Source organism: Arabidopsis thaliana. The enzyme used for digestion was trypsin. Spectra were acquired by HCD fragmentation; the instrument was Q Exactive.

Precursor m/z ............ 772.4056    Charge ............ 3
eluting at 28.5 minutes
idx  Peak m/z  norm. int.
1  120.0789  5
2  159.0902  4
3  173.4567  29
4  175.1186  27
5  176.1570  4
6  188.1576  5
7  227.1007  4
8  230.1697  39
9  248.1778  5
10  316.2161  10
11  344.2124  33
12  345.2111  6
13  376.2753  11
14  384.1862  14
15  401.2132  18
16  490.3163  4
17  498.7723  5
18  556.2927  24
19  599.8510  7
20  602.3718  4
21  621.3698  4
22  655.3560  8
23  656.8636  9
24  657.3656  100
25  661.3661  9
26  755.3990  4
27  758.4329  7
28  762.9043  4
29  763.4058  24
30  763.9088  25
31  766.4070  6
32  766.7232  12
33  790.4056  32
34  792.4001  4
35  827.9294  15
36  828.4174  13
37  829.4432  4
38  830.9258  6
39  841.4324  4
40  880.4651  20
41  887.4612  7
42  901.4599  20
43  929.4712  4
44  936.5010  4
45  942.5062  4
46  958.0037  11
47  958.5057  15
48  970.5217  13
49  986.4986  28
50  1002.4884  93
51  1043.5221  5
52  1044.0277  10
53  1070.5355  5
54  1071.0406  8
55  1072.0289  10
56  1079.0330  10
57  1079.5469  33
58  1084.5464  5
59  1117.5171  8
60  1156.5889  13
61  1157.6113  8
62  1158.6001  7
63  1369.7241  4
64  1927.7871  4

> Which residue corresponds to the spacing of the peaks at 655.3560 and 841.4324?
The gap amounts to 186.0764; the matching residue is tryptophan (W) at residue mass 186.0793.

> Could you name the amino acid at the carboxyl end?
R, arginine.

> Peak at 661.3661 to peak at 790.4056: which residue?
The two peaks differ by 129.0395; this matches glutamate (E), residue mass 129.0426.

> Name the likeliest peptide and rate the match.
1. (tmt)-NPDVWK(tmt)DPDEFIPER (confident, 99%)

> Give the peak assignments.
120.0789 imm(F)
159.0902 imm(W)
175.1186 y1
227.1007 internal PE
230.1697 intact tag
316.2161 a1
344.2124 b1
384.1862 y3-17
401.2132 y3
556.2927 b3
599.8510 b6^2+
655.3560 b4
657.3656 b7^2+
661.3661 y5
758.4329 internal DVWK(tmt)
763.4058 b9^2+
763.9088 b9^2+ iso1
766.4070 parent-18^3+
766.7232 parent-17^3+
790.4056 y6
827.9294 b10^2+
830.9258 y11^2+
841.4324 b5
880.4651 y12^2+
901.4599 b11^2+
929.4712 y13-17^2+
958.0037 b12^2+
958.5057 b12^2+ iso1
970.5217 internal PDVWK(tmt)D
986.4986 y14^2+
1002.4884 y8
1071.0406 b14^2+
1117.5171 y9

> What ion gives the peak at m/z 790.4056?
At m/z 790.4056 the ion is y6, which denotes the last 6 residues (EFIPER), charge 1+.

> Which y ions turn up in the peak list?
y1, y3, y5, y6, y8, y9, y11, y12 and y14.

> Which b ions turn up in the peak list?
b1, b3, b4, b5, b6, b7, b9, b10, b11, b12 and b14.